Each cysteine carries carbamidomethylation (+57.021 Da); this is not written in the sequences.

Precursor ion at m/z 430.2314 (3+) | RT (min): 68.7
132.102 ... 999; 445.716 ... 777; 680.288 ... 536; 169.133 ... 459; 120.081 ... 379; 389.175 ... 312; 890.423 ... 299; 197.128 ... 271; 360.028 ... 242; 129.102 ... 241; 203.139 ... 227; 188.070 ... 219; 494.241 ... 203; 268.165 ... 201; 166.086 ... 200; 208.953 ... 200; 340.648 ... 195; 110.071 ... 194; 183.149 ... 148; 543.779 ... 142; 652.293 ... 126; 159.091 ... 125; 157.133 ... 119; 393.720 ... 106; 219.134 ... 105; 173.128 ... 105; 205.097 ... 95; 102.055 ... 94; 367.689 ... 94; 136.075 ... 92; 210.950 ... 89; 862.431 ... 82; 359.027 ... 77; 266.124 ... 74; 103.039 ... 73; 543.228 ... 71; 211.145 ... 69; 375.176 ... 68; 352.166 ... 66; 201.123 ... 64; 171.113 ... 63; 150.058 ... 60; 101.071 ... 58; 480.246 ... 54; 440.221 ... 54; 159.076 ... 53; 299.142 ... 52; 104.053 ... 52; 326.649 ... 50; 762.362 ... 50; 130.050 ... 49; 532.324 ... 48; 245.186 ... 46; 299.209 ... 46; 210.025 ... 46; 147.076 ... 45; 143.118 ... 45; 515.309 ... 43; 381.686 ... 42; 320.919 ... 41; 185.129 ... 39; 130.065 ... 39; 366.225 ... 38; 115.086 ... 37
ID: GAHNYHPLPVAL
Confidence: 99%
Next best: none close
Mods: none | Theoretical neutral mass: 1287.6724 Da | Precursor error: -0.0 ppm | Share of listed intensity explained: 61% | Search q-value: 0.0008 | From protein: Ornithine aminotransferase, mitochondrial (OAT, P04181) | Location: 51-62 | Measured neutral mass: 1287.672 Da | Order not fixed by the main ion series: G1-H3, N4-Y5
Assignments: 132.102 [y1+]; 203.139 [y2+]; 266.124 [b3+]; 543.228 [b5+]; 680.288 [b6+]; 340.648 [b6++]; 389.175 [b7++]; 890.423 [b8+]; 445.716 [b8++]; 494.241 [b9++]; 543.779 [b10++]; 185.129 [y2-H2O+]; 101.071 [a2+]; 652.293 [a6+]; 862.431 [a8+]; 143.118 [int(VA-CO)]; 169.133 [int(PV-CO)]; 171.113 [int(VA)]; 183.149 [int(PL-CO)]; 197.128 [int(PV)]; 211.145 [int(PL)]; 268.165 [int(PVA)]; 110.071 [immonium H]; 136.075 [immonium Y]

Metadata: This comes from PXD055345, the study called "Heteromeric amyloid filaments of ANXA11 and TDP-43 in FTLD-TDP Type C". The sample under study is from Homo sapiens. Conditions of this sample: material: prefrontal cortex, sarkosyl-insoluble filament extract; clinical group: FTLD-TDP type C; extract: sarkosyl-insoluble, chymotrypsin digest; fraction: 1. Digestion was done with chymotrypsin. Run on Q Exactive Plus, fragmented with HCD.